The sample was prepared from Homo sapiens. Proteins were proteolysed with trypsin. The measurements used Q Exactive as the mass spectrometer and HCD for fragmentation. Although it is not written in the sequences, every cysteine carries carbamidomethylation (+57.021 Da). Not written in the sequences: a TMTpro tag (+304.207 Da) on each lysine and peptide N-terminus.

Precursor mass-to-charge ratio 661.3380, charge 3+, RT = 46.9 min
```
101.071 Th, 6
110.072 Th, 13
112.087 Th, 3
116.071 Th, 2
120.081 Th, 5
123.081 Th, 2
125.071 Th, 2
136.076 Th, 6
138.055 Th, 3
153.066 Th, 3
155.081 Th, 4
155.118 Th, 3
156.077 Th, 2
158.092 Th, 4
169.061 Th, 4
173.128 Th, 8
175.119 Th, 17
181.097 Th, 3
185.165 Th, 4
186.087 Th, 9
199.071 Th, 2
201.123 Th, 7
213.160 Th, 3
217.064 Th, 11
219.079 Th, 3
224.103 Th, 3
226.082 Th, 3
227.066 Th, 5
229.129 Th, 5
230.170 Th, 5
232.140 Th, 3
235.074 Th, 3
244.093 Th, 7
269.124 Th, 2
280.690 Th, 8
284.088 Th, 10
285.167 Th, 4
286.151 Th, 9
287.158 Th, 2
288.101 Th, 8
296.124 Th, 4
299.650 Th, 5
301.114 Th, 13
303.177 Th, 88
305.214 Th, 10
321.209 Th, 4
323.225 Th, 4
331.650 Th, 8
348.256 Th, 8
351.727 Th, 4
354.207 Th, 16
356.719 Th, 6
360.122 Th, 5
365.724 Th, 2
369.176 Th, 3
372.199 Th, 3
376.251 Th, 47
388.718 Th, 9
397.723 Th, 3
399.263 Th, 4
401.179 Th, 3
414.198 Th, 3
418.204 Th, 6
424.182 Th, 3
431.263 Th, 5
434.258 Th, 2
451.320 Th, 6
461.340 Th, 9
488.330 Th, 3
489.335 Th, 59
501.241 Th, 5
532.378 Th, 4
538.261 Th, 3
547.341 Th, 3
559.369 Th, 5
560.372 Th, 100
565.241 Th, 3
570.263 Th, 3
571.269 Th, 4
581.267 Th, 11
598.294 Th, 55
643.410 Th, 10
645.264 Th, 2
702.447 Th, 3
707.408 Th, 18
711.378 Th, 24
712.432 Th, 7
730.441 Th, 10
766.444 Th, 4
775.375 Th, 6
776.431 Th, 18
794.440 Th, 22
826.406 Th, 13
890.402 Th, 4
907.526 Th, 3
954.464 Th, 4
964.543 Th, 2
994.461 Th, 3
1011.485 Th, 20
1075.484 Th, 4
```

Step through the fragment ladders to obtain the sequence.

The 3+ precursor ion, m/z 661.3380, has neutral mass 1980.992 Da.

For the y series, read from the C-terminus and start from water plus a proton (19.018):
y1 175.119: +156.101 = R
y2 303.177: +128.058 = Q
y3 418.204: +115.027 = D
y4 565.241: +147.037 = M(+15.99)
y6 775.375: +210.134 = possibly L/I + P (order not shown)
y7 890.402: +115.027 = D
y9 1075.484: +185.082 = possibly A + N, or G + Q (order not shown)
Gap between the last y ion and the whole peptide (MH+): 906.52 = an unread stretch

The b series goes from the N-terminus, and its starting value is a proton (1.007):
b1 376.251: +375.244 = A with the terminal +304.21
b2 489.335: +113.084 = L/I
b3 560.372: +71.037 = A
b4 707.408: +147.036 = M(+15.99)
b5 794.440: +87.032 = S
b6 907.526: +113.086 = L/I
b7 964.543: +57.017 = G

Across the two ladders, b 964.543 to the complement of y 890.402: 128.06 = Q

From these steps alone: ALAM[Oxidation]SLGQD[210.134]M[Oxidation]DQR. L is written for L/I.

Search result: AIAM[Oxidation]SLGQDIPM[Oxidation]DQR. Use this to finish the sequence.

IP accounts for the 210.134 gap (calc. 210.137).
The whole peptide comes to 1980.993 Da, against 1980.992 measured.

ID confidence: 99%
Peaks accounted for: 175.119 [y1+]; 303.177 [y2+]; 418.204 [y3+]; 565.241 [y4+]; 331.650 [y5++]; 775.375 [y6+]; 890.402 [y7+]; 1075.484 [y9+]; 376.251 [b1+]; 489.335 [b2+]; 560.372 [b3+]; 707.408 [b4+]; 794.440 [b5+]; 907.526 [b6+]; 964.543 [b7+]; 158.092 [y1-NH3+]; 285.167 [y2-H2O+]; 286.151 [y2-NH3+]; 401.179 [y3-NH3+]; 501.241 [y4-CH4SO+]; 598.294 [y5-CH4SO+]; 645.264 [y5-NH3+]; 299.650 [y5-CH4SO++]; 711.378 [y6-CH4SO+]; 826.406 [y7-CH4SO+]; 954.464 [y8-CH4SO+]; 1011.485 [y9-CH4SO+]; 643.410 [b4-CH4SO+]; 730.441 [b5-CH4SO+]; 776.431 [b5-H2O+]; 348.256 [a1+]; 461.340 [a2+]; 532.378 [a3+]; 766.444 [a5+]; 173.128 [internal-SL-CO]; 186.087 [internal-GQ]; 201.123 [internal-SL]; 217.064 [internal-M[Oxidation]S-H2O]; 219.079 [internal-AM[Oxidation]]; 235.074 [internal-M[Oxidation]S]; 244.093 [internal-QD]; 301.114 [internal-GQD]; 360.122 [internal-PM[Oxidation]D]; 414.198 [internal-LGQD]; 101.071 [imm(Q)]; 112.087 [imm(R-NH3)]; 305.214 [tag ion]